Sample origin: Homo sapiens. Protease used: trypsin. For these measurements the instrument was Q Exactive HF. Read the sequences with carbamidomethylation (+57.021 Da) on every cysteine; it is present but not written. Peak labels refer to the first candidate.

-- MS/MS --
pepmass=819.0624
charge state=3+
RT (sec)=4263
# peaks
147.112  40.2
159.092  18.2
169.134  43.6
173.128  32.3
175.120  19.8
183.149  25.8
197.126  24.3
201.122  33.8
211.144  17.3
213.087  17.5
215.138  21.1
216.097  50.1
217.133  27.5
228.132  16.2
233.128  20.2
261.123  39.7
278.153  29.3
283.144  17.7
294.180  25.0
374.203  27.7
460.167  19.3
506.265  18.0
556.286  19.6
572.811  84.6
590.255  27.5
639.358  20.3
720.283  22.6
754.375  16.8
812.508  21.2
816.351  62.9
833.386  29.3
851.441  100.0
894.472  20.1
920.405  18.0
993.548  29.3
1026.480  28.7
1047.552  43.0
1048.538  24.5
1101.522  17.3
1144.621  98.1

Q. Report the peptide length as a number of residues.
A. The peptide has 21 residues.

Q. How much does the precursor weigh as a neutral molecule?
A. From (m/z − 1.00728) × 3 we get 2454.165 Da.

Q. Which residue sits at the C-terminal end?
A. Lysine, symbol K.

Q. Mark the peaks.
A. y1 = 147.112, y2 = 278.153, y5 = 639.358, y6 = 754.375, y7 = 851.441, y9 = 1047.552, y10 = 1144.621, y10++ = 572.811, b2 = 216.097, b4 = 460.167, b6 = 720.283, b8 = 920.405, y2-NH3 = 261.123, b7-NH3 = 816.351, internal PV-CO = 169.134, internal LS-CO = 173.128, internal PV = 197.126, internal LS = 201.122, internal DP = 213.087, internal TI = 215.138, internal PPV = 294.180, internal PPVPD = 506.265

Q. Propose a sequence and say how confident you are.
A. SQEDPYLSIYDPPVPDFTIMK
P(correct): 0.99

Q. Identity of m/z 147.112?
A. The peak at m/z 147.112 belongs to y1, i.e. the last residue (K), charge 1+.

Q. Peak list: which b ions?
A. b2, b4, b6 and b8.